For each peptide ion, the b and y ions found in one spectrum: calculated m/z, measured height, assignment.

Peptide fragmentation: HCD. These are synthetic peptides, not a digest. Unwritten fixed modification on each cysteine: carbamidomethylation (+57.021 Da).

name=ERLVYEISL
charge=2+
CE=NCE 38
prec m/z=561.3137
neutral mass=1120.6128
ProductMz       I %     label
  132.102        24       y_1
  219.134        39       y_2
  286.151         5       b_2
  399.235         3       b_3
  498.303        14       b_4
  661.367        21       b_5
  790.409       100       b_6
  903.493         9       b_7
  990.525         3       b_8

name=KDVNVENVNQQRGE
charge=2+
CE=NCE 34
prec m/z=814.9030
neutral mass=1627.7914
ProductMz       I %     label
  205.082         1       y_2
  244.129        33       b_2
  343.198        38       b_3
  361.183        17       y_3
  457.241        11       b_4
  489.242        16       y_4
  556.309        22       b_5
  617.300        18       y_5
  685.352        12       b_6
  712.866        10    b_12²⁺
  731.343        61       y_6
  741.376         6    b_13²⁺
  799.394         7       b_7
  830.411        23       y_7
  898.463         8       b_8
  944.454        65       y_8
 1012.506         3       b_9
 1073.497       100       y_9
 1140.564         2      b_10
 1172.565        35      y_10
 1268.623         2      b_11
 1286.608        36      y_11
 1385.677        16      y_12
 1500.704        11      y_13

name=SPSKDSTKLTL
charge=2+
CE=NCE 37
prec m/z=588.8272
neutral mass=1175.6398
ProductMz       I %     label
  132.102        23       y_1
  185.092        75       b_2
  233.150       100       y_2
  272.124        19       b_3
  400.219        19       b_4
  416.214        11     b_8²⁺
  453.269         6     y_8²⁺
  472.756        37     b_9²⁺
  474.329        11       y_4
  496.785        10     y_9²⁺
  515.246        27       b_5
  523.280        26    b_10²⁺
  545.311        51    y_10²⁺
  575.376         5       y_5
  602.278        15       b_6
  662.408         8       y_6
  703.326        31       b_7
  777.435        18       y_7
  831.421        39       b_8
  905.530        14       y_8
  944.505        25       b_9
  992.562        31       y_9

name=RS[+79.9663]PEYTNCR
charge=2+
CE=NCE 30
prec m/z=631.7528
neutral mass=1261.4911
ProductMz       I %     label
  175.119         8       y_1
  324.107        73       b_2
  335.150         3       y_2
  449.193         2       y_3
  713.304        17       y_5
  928.356         2       b_7
  939.399       100       y_7
 1088.387         7       b_8